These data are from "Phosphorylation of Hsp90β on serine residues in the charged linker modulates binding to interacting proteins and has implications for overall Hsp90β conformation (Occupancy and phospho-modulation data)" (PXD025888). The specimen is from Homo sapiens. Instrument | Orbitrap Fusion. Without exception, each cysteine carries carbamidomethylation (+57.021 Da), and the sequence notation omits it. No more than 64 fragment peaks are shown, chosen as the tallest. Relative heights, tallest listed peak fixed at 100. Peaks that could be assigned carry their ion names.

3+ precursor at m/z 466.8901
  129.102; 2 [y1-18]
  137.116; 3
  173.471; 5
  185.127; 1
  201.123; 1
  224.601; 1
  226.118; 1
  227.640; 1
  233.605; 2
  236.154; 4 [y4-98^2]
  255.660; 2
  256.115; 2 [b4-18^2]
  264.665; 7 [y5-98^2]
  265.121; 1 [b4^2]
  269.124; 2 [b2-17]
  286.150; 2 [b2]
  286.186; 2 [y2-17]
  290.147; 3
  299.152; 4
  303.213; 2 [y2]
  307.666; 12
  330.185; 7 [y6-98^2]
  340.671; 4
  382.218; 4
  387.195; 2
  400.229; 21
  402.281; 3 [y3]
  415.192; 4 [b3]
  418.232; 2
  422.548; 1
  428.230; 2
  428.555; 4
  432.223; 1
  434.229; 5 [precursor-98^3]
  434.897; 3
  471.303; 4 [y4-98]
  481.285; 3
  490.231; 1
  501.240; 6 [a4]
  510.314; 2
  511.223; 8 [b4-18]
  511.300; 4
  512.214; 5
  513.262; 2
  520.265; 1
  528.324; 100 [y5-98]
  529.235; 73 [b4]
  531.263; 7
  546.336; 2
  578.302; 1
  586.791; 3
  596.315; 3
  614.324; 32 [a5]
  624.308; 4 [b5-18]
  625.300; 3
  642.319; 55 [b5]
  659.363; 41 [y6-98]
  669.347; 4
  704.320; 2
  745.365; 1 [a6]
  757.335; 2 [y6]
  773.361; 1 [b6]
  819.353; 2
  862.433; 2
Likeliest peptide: ERENLMGS(ph)VRK
Confidence in the match: 0.99
Could also be: -
Modifications: phosphorylation on S8
Calculated mass: 1397.6486 Da
Mass error: -0.1 ppm
Share of listed intensity explained: 74%
Bond coverage: 7 of 10